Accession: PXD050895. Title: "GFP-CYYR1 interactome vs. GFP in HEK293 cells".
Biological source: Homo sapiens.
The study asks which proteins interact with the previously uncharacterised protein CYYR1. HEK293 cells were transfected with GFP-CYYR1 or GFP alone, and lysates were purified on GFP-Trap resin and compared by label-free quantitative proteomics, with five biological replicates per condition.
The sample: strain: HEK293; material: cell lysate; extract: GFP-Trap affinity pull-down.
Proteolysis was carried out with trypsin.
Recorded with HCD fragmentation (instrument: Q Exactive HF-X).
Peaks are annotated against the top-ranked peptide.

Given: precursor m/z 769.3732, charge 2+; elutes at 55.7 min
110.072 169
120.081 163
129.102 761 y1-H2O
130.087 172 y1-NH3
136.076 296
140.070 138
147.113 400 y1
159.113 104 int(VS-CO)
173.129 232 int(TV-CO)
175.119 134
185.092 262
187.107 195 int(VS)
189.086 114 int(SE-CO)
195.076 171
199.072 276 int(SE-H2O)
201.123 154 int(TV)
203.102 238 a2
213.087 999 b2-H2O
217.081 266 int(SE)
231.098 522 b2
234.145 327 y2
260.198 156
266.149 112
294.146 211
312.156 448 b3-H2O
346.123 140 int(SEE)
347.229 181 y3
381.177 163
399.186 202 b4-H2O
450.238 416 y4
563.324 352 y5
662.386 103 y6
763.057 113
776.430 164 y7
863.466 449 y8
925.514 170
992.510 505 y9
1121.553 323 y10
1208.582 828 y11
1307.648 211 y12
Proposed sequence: ETVSEESNVLCLSK
How sure: 0.99
Also possible: none in contention
Precursor error: -1.5 ppm
Explained intensity: 80%
Bonds covered: 12 of 13
Species: Homo sapiens
Order taken from the database: E1-T2